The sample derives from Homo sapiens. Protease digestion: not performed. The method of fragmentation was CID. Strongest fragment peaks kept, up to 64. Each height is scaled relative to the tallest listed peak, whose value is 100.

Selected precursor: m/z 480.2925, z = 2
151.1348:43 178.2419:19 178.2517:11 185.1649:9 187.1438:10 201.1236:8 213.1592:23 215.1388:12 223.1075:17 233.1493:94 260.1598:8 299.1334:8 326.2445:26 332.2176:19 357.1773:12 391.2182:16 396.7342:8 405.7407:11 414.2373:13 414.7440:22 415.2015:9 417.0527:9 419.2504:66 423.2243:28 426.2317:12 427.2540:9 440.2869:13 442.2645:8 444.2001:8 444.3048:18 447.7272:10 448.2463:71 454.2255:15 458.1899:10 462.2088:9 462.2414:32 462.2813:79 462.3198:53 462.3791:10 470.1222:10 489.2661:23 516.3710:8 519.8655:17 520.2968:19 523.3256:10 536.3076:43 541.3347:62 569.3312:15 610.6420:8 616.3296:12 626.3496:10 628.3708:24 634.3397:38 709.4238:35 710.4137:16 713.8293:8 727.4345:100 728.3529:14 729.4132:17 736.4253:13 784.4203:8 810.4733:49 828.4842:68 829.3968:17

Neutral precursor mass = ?
958.570 Da, obtained as 2 × (m/z − 1.00728).

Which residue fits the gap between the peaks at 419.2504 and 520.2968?
The peaks are 101.0464 apart, matching threonine (T) with residue mass 101.0477.

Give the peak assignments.
y2+ +TL 233.1493 | y3+ +V 332.2176 | y4+ +S 419.2504 | y5+ +T 520.2968 | y6+ +N 634.3397 | b2+ +VL 213.1592 | b3+ +I 326.2445 | b4+ +N 440.2869 | b5+ +T 541.3347 | b6+ +S 628.3708 | b7+ +V 727.4345 | b8+ +T 828.4842 | y2-H2O+ 215.1388 | y6-H2O+ 616.3296 | y7-H2O+ 729.4132 | b5-H2O+ 523.3256 | b7-H2O+ 709.4238 | b7-NH3+ 710.4137 | b8-H2O+ 810.4733 | a2+ 185.1649 | internal VT 201.1236 | internal LINT 442.2645

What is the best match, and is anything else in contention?
  VLINTSVTL - 99%

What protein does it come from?
Zinc finger protein 292 (ZNF292, O60281), residues 1861 to 1869.

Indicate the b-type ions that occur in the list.
b2, b3, b4, b5, b6, b7 and b8.